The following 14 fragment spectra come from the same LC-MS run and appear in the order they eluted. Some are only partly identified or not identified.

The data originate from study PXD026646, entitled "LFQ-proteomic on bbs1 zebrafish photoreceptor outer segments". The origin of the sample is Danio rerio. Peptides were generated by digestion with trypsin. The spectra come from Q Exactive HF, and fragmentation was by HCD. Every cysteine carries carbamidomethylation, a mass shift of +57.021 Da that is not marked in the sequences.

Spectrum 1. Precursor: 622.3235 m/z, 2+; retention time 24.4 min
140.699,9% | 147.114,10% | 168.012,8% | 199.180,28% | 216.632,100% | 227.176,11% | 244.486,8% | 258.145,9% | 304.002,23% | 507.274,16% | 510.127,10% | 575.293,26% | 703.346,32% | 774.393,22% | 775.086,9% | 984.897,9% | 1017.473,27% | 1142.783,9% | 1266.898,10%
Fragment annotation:
199.180 a2
227.176 b2
575.293 y6
703.346 y7
774.393 y8
1017.473 y10
Sequence: LLNEAQGTGQGR
Conf.: 0.90
Modifications: none | Matched intensity: 39% | Backbone bonds with an ion: 4 of 11 | From protein: Proprotein convertase subtilisin/kexin type 1 inhibitor, like precursor (pcsk1nl, F1QCH5) | Precursor neutral mass: 1242.632 Da

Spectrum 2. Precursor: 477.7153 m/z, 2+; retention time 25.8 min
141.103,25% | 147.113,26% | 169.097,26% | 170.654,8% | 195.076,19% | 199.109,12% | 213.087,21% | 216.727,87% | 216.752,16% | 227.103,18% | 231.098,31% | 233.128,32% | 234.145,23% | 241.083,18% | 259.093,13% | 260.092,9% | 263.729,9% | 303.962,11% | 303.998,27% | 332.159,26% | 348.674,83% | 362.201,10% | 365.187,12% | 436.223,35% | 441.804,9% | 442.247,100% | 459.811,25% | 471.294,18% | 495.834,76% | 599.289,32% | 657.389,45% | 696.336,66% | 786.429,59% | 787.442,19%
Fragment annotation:
147.113 y1
231.098 a2
234.145 y2
241.083 b2-H2O
259.093 b2
332.159 int. PYA
348.674 y6^2
365.187 y3
436.223 y4
599.289 y5
696.336 y6
Sequence: EEPYAMSK
Conf.: 0.99
Modifications: none | Matched intensity: 35% | Backbone bonds with an ion: 6 of 7 | From protein: Glutamate receptor (si:ch211-251b21.1, B8JLR6) | Precursor neutral mass: 953.416 Da

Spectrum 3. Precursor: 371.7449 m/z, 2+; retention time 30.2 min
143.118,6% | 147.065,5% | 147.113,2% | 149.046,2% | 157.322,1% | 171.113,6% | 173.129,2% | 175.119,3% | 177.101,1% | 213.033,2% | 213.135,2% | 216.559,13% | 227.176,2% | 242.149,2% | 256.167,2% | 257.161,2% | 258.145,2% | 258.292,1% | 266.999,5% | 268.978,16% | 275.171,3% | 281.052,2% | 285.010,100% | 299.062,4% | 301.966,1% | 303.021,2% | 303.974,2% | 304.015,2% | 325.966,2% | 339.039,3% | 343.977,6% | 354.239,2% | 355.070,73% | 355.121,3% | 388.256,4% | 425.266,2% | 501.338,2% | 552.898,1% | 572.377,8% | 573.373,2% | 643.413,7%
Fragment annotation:
143.118 a2
147.113 y1
171.113 b2
242.149 b3
257.161 y2-H2O
258.145 y2-NH3
275.171 y2
388.256 y3
501.338 y4
572.377 y5
Sequence: IGALIQK
Conf.: 0.45
Not ruled out: LGALLQK [0.45]
Leucine and isoleucine cannot be told apart here.
Precursor neutral mass: 741.475 Da

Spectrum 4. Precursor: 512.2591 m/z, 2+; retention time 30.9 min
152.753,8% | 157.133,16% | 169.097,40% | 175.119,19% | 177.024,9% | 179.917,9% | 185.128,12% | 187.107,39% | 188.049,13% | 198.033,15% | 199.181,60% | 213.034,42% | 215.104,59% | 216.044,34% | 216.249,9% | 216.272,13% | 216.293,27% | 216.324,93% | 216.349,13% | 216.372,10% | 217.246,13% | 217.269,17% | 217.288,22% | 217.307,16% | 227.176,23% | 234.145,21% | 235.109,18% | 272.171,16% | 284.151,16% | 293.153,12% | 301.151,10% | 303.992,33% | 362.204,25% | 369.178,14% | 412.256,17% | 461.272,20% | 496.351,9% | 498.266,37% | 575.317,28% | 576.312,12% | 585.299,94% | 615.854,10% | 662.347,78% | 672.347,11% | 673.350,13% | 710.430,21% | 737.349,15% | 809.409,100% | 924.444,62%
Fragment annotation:
187.107 a2
215.104 b2
234.145 y2
301.151 int. SNV
362.204 y3
461.272 y4
575.317 y5
662.347 y6
809.409 y7
924.444 y8
Sequence: VDFSNVQSK
Conf.: 0.99
Modifications: none | Matched intensity: 33% | Backbone bonds with an ion: 7 of 8 | From protein: Microtubule-associated protein (mapta, A0AB32U1M7) | Precursor neutral mass: 1022.504 Da

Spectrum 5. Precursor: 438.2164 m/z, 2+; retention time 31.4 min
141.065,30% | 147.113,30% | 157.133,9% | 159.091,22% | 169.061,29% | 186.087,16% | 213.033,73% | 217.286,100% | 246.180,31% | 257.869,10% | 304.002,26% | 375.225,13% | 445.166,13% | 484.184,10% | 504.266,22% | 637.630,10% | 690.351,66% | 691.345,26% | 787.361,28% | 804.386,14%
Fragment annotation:
147.113 y1
159.091 W immonium
169.061 b2-NH3
186.087 b2
246.180 y2
375.225 y3
484.184 b4-NH3
504.266 y4
690.351 y5
787.361 y6-NH3
804.386 y6
Sequence: ANWEEVK
Conf.: 0.99
Modifications: none | Matched intensity: 49% | Backbone bonds with an ion: 6 of 6 | From protein: Retinoid isomerohydrolase (rpe65a, Q6PBW5) | Precursor neutral mass: 874.418 Da

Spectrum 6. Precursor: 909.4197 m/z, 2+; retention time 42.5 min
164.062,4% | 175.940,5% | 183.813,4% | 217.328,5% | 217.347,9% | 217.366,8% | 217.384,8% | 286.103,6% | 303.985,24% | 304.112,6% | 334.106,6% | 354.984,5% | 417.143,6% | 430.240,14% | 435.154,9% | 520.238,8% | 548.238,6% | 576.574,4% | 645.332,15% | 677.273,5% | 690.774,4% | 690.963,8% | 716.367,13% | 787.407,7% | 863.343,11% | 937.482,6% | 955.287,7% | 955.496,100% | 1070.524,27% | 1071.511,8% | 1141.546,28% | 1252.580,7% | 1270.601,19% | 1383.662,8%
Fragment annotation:
286.103 int. SDT-H2O
304.112 int. SDT
334.106 b3
417.143 b4-H2O
430.240 y4
435.154 b4
548.238 b5
645.332 y7
677.273 b6
716.367 y8
787.407 y9
863.343 b8
937.482 y11-H2O
955.496 y11
1070.524 y12
1252.580 y14-H2O
1270.601 y14
Sequence: MSDTLEADPAAAGGTPSAR
Conf.: 0.99
Modifications: none | Matched intensity: 64% | Backbone bonds with an ion: 10 of 18 | From protein: Ras-related protein Rab-3 (rab3c, A8WHV3) | Precursor neutral mass: 1816.825 Da

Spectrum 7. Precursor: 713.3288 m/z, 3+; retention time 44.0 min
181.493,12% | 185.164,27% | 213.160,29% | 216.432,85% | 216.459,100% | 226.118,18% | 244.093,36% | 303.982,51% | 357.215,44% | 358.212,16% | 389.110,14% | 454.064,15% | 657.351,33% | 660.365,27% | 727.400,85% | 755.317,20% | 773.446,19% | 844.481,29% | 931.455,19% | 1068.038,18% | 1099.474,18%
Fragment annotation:
226.118 b2
660.365 y6
773.446 y7
844.481 y8
Sequence: QPM(ox)TEGDAGNNYAISPVTEK
Conf.: 0.60
Not ruled out: none of these [0.40]
Precursor neutral mass: 2136.965 Da

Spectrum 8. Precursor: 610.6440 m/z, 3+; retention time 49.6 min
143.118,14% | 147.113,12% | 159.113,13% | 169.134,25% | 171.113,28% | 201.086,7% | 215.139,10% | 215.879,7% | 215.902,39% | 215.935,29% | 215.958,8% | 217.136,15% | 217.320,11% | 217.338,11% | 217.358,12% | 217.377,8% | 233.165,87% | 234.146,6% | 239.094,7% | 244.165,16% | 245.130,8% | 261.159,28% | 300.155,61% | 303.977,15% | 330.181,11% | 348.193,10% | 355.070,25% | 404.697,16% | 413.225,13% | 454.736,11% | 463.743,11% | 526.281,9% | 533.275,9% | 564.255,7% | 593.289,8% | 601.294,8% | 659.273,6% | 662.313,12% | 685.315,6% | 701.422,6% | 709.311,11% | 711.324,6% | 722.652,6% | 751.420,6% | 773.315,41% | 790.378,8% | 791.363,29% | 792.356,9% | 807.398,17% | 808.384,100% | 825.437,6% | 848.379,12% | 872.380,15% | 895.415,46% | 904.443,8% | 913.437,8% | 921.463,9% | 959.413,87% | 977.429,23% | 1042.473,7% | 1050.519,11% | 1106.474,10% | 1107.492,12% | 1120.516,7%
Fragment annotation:
147.113 y1
244.165 y2
404.697 b7-NH3^2
413.225 b7^2
454.736 b8-H2O^2
463.743 b8^2
526.281 b4
533.275 y5
662.313 y6
791.363 y7
825.437 b7
904.443 y8
1120.516 y10
Sequence: KLM(ox)HLADTIEEGTMPK
Conf.: 0.90
Modifications: oxidation on M3 | Matched intensity: 14% | Backbone bonds with an ion: 9 of 15 | From protein: Guanine nucleotide-binding protein (G protein), alpha transducing activity polypeptide 1 (gnat1, Q90WX6) | Precursor neutral mass: 1828.910 Da

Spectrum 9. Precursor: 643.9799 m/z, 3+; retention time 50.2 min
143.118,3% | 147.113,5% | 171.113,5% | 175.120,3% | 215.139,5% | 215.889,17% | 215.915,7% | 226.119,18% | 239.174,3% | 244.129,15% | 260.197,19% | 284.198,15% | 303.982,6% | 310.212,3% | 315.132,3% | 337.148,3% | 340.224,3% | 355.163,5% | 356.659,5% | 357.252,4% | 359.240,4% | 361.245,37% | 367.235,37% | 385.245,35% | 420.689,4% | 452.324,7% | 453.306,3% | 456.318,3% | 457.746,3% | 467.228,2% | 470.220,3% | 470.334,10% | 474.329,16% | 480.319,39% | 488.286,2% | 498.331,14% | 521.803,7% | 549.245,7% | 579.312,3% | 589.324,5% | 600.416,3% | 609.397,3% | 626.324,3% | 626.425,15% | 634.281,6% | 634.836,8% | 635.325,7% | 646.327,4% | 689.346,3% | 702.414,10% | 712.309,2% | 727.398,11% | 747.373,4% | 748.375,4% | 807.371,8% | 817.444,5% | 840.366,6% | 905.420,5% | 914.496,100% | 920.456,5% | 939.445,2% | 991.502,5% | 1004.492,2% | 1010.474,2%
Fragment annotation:
147.113 y1
356.659 b7^2
420.689 b9^2
470.220 b10^2
712.309 b7
807.371 y7
840.366 b9
920.456 y8
939.445 b10
991.502 y9
1010.474 b11
Sequence: VHGDVGM(ox)AGVAIDTVEDTK
Conf.: 0.90
Modifications: oxidation on M7 | Matched intensity: 8% | Backbone bonds with an ion: 6 of 18 | From protein: Methylmalonyl-CoA mutase, mitochondrial (mmut, A5D6S3) | Precursor neutral mass: 1928.918 Da

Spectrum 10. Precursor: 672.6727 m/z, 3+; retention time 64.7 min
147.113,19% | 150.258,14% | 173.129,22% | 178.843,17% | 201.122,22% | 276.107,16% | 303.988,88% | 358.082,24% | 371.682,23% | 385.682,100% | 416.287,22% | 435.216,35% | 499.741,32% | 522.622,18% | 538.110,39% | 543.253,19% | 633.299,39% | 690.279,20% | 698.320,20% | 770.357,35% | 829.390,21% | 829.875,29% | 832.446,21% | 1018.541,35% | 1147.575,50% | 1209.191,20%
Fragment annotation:
147.113 y1
385.682 b6^2
416.287 y4
435.216 b7^2
499.741 b8^2
543.253 b9^2
633.299 b5
770.357 b6
832.446 y8
1018.541 y10
1147.575 y11
Sequence: RDFVDHVESVDSVDGVLK
Conf.: 0.99
Modifications: none | Matched intensity: 51% | Backbone bonds with an ion: 8 of 17 | From protein: Arrestin 3b, retinal (X-arrestin) isoform X1 (arr3b, A0AC58H749) | Precursor neutral mass: 2014.996 Da

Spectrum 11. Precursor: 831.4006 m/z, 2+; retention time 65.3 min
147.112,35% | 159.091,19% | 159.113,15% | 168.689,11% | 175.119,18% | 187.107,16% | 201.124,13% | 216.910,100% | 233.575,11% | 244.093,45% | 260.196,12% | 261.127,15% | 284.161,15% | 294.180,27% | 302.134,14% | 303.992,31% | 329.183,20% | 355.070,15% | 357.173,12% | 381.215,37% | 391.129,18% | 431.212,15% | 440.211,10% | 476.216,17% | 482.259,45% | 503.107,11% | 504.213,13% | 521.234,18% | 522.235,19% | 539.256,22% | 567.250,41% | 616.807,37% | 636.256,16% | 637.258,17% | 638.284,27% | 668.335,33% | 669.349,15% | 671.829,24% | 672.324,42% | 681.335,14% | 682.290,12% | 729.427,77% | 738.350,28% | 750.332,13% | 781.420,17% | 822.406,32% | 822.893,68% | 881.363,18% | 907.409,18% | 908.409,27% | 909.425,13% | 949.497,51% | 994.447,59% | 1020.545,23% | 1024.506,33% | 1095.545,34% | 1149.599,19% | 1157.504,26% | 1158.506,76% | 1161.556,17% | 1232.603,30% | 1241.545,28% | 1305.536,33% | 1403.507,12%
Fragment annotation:
147.112 y1
159.091 W immonium
159.113 a2
187.107 b2
294.180 y2
302.134 b3
381.215 y3
482.259 y4
522.235 int. WTSF
539.256 a5
567.250 b5
616.807 y10^2
638.284 b6
668.335 y5
671.829 y11-H2O^2
672.324 y11-NH3^2
738.350 y12^2
781.420 y6
881.363 b8
994.447 b9
1024.506 y8
1095.545 y9
1232.603 y10
Sequence: SVDQHANEIWTSFK
Conf.: 0.99
Modifications: none | Matched intensity: 40% | Backbone bonds with an ion: 11 of 13 | From protein: Enolase-phosphatase E1 (si:ch211-137a8.4, X1WH50) | Precursor neutral mass: 1660.787 Da
Further peaks fit a co-eluting peptide: GADIM(ox)YSGTIDCWR [z=2] - y1 175.119, b3 244.093, b4 357.173, b5 504.213, y4 636.256, y7 907.409, y9 1157.504

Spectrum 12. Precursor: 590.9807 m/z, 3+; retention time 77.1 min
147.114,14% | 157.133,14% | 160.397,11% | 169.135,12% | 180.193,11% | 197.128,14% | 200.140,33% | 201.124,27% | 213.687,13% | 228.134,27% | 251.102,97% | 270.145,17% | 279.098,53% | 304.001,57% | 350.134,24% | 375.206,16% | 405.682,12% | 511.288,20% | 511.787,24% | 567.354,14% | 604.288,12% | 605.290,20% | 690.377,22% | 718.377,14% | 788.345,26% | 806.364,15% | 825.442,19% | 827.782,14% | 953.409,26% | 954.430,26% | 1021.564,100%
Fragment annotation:
147.114 y1
169.135 int. PV-CO
197.128 int. PV
251.102 a2
279.098 b2
350.134 b3
511.288 y9^2
511.787 y9^2 isotope
567.354 y5
825.442 y7
1021.564 y9
Sequence: DYAVSTIPVEEGLHLK
Conf.: 0.90
Modifications: none | Matched intensity: 49% | Backbone bonds with an ion: 6 of 15 | From protein: N(G),N(G)-dimethylarginine dimethylaminohydrolase 1 (ddah1, Q6NUW4) | Precursor neutral mass: 1769.920 Da

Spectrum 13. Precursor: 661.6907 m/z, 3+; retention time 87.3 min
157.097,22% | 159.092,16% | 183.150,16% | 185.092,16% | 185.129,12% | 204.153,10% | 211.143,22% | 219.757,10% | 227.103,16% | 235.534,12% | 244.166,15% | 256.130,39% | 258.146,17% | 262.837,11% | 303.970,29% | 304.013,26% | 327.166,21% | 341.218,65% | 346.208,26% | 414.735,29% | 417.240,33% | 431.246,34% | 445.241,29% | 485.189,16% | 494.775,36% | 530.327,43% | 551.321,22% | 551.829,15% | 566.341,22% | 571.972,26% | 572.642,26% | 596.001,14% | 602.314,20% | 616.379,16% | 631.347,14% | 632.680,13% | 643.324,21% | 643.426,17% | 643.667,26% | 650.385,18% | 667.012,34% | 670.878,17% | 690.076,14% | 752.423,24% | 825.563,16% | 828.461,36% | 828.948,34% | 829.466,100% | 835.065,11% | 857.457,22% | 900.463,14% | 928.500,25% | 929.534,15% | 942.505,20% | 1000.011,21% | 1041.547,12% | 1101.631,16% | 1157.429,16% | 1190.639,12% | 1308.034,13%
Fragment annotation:
157.097 a2
185.092 b2
244.166 y2
256.130 b3
327.166 b4
341.218 y3
414.735 y7^2
602.314 int. PLLYD
616.379 y5
632.680 y17^3
650.385 b7
828.461 y7
828.948 y14^2
942.505 y8
1041.547 b10
Sequence: SPAAPLLYDINPDFKPPK
Conf.: 0.99
Modifications: none | Matched intensity: 27% | Backbone bonds with an ion: 10 of 17 | From protein: Asparagine--tRNA ligase, cytoplasmic (nars1, A0A8N7TDX3) | Precursor neutral mass: 1982.050 Da
Further peaks fit a co-eluting peptide: RPIAQWHVLKPEEEVDALLAAQK [z=4] - y3 346.208, y5 530.327, b5 566.341, b6 752.423, b9 1101.631

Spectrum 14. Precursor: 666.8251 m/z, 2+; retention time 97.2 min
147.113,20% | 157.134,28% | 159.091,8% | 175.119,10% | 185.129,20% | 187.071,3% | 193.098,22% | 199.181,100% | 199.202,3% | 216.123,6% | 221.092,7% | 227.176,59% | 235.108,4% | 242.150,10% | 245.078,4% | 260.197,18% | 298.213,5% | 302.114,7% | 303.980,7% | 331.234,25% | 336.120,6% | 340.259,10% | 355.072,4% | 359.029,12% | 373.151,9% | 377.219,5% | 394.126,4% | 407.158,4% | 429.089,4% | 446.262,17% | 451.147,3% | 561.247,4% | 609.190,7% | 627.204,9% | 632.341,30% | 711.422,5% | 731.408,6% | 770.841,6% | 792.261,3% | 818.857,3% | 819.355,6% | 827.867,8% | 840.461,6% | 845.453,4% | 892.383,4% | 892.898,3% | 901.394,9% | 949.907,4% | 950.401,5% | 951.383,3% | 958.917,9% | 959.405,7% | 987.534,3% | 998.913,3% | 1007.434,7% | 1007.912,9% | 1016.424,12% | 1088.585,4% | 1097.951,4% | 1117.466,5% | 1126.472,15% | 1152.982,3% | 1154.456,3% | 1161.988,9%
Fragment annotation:
175.119 y1
245.078 b2
711.422 y5
840.461 y6
987.534 y7
1088.585 y8
Sequence: DETFEYIIFR
Conf.: 0.90
Modifications: none | Matched intensity: 5% | Backbone bonds with an ion: 5 of 9 | From protein: LSM14A mRNA processing body assembly factor a isoform X1 (lsm14aa, A0A8M9PUV2) | Precursor neutral mass: 1331.636 Da